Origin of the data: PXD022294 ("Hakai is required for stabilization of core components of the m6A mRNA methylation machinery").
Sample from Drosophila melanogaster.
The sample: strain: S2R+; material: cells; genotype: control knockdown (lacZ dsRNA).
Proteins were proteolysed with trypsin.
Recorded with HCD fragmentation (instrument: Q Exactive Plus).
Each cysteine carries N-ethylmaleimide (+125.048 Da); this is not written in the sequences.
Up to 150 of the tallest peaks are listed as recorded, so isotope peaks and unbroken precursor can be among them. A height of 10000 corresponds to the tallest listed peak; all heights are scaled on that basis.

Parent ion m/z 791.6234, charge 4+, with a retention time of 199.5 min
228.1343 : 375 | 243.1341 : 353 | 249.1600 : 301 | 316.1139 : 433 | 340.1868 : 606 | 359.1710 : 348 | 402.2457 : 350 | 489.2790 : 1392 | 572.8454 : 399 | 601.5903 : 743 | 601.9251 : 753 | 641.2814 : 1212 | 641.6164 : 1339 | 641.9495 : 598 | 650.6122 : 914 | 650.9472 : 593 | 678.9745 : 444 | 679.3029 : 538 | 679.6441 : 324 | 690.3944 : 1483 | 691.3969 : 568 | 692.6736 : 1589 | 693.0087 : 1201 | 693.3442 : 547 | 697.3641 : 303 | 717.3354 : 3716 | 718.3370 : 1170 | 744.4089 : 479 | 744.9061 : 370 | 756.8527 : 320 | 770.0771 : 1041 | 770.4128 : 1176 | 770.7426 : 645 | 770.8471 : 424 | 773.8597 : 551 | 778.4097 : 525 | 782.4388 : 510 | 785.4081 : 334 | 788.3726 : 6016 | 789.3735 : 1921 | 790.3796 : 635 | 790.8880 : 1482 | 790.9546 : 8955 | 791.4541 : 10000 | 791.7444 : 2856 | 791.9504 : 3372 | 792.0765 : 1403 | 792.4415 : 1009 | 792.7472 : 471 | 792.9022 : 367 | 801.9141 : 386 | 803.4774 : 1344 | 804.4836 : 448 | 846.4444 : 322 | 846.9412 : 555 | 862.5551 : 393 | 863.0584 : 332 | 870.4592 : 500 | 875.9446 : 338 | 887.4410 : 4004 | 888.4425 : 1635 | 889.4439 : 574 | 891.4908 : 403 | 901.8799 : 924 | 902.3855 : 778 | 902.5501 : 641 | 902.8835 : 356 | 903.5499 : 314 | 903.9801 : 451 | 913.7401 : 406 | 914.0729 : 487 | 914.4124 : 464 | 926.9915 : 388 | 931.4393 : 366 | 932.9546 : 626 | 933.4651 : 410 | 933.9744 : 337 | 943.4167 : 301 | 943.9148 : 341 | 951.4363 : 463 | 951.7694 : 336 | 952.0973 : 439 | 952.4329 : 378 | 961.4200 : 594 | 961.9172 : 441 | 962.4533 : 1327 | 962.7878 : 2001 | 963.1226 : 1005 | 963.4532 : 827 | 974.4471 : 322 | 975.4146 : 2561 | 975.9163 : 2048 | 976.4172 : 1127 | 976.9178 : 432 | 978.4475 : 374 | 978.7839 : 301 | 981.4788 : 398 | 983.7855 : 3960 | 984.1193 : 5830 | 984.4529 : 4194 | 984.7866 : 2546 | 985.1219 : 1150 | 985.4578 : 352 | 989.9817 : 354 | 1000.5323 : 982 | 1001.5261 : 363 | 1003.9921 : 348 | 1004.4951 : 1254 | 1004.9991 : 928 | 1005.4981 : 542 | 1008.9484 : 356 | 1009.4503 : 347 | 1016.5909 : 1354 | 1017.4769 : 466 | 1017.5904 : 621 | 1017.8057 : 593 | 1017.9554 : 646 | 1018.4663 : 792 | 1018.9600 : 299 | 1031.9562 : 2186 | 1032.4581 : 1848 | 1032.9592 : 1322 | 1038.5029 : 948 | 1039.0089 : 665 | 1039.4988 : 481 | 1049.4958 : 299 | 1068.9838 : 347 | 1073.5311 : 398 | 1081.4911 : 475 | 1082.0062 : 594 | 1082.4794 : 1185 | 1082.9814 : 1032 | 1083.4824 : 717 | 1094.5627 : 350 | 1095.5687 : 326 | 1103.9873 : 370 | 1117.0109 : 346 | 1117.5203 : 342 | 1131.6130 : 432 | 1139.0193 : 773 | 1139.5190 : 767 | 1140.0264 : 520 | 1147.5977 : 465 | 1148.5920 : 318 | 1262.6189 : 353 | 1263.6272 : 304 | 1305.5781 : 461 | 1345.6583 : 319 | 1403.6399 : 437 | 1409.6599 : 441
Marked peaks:
m/z 402.25: y3
m/z 489.28: y4
m/z 717.34: y5
m/z 359.17: y5++
m/z 788.37: y6
m/z 887.44: y7
m/z 1000.53: y8
m/z 1147.60: y9
m/z 1262.62: y10
m/z 1409.66: y11
m/z 773.86: y12++
m/z 1305.58: y21++
m/z 913.74: y22+++
m/z 983.79: y24+++
m/z 1017.48: y25+++
m/z 951.44: b16++
m/z 1008.95: b17++
m/z 1082.48: b18++
m/z 1139.02: b19++
m/z 1345.66: y11-CH4SO
m/z 340.19: int(PLE)
m/z 718.34: y5 iso1
m/z 789.37: y6 iso1
m/z 790.38: y6 iso2
m/z 888.44: y7 iso1
m/z 889.44: y7 iso2
m/z 914.07: y22+++ iso1
m/z 914.41: y22+++ iso2
m/z 984.12: y24+++ iso1
m/z 984.45: y24+++ iso2
m/z 984.79: y24+++ iso3
m/z 1009.45: b17++ iso1
m/z 1017.81: y25+++ iso1
m/z 1082.98: b18++ iso1
m/z 1083.48: b18++ iso2
m/z 1139.52: b19++ iso1
m/z 1140.03: b19++ iso2
m/z 1148.59: y9 iso1
m/z 1263.63: y10 iso1
Putative peptide: ITPLEFEKDDDSNLHM(ox)DFIVACSNLR (confident, 99%)
Modified residues: oxidation on M16
Precursor error: +0.2 ppm
Share of listed intensity explained: 35%
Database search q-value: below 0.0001
Protein match: E1 ubiquitin-activating enzyme (Uba1, Q8T0L3)
Organism: Drosophila melanogaster
Neutral mass: 3162.464 Da
Stretches of unproven order: P3-L4, F6-L14, N24-R26